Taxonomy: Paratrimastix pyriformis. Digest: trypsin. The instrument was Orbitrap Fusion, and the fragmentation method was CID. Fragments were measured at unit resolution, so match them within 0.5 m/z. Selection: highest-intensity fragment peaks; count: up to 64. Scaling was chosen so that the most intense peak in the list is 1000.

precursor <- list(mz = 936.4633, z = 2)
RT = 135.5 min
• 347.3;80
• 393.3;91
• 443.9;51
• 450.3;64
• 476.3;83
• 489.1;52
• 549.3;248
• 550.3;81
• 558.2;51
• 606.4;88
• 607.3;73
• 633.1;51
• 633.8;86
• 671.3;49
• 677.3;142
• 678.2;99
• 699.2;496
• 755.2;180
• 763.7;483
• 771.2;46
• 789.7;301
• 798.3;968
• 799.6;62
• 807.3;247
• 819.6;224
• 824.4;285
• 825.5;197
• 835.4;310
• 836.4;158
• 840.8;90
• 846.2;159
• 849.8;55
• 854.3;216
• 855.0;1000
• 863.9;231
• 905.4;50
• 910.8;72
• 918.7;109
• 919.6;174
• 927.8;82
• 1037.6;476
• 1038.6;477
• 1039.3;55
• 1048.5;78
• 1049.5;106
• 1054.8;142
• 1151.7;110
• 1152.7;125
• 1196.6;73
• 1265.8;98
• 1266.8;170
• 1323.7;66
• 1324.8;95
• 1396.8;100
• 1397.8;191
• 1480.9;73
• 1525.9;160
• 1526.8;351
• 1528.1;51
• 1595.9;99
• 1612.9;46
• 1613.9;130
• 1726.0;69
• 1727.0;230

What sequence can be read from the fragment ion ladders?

A neutral mass of 1870.912 Da follows from the precursor at m/z 936.4633 with charge 2+.

Take water plus a proton (19.018) as the start and read the y series from the C-terminus:
y 347.3: +328.3 = an unassigned stretch
y 476.3: +129.0 = E
y 835.4: +359.1 = an unassigned stretch
y 1048.5: +213.1 = a gap that may be G + R, or N + V (this step gives no order)
y 1266.8: +218.3 = a gap that may be A + F, or A + M(+15.99), or M + S (this step gives no order)
y 1323.7: +56.9 = G
Subtracting the last y ion from MH+: 548.2 = a gap that may be R + Y, after taking off the terminal +229.16 (this step gives no order)

b-ion series, N-terminus onward, starting at 1.007 (a proton):
b1 393.3: +392.3 = Y with the terminal +229.16
b2 450.3: +57.0 = G
b3 549.3: +99.0 = V
b4 606.4: +57.1 = G
b5 677.3: +70.9 = A
b6 824.4: +147.1 = F
b8 1037.6: +213.2 = a gap that may be G + R, or N + V (this step gives no order)
b9 1151.7: +114.1 = N
b10 1265.8: +114.1 = N
b11 1396.8: +131.0 = M
b12 1525.9: +129.1 = E
b13 1612.9: +87.0 = S
b14 1726.0: +113.1 = L/I
Step from the last b ion to MH+ less water: 127.9 = Q

Combined: [TMT6plex]-YGVGAF<gap 213.2>NNMESLQ. These steps give only the mass of each gap. Read L as L or I.

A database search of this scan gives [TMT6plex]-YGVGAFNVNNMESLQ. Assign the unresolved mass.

NV weighs 213.111, for the gap of 213.2.
Peptide mass: 1870.909 Da (calculated).

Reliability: firm, 99%
Peak labels: 347.3 [y(3)], 393.3 [b(1)], 450.3 [b(2)], 476.3 [y(4)], 549.3 [b(3)], 550.3 [b(3) isotope], 606.4 [b(4)], 677.3 [b(5)], 824.4 [b(6)], 835.4 [y(7)], 836.4 [y(7) isotope], 927.8 [parent-18^2+], 1037.6 [b(8)], 1048.5 [y(9)], 1151.7 [b(9)], 1265.8 [b(10)], 1266.8 [y(11)], 1323.7 [y(12)], 1396.8 [b(11)], 1525.9 [b(12)], 1595.9 [b(13)-17], 1612.9 [b(13)], 1726.0 [b(14)]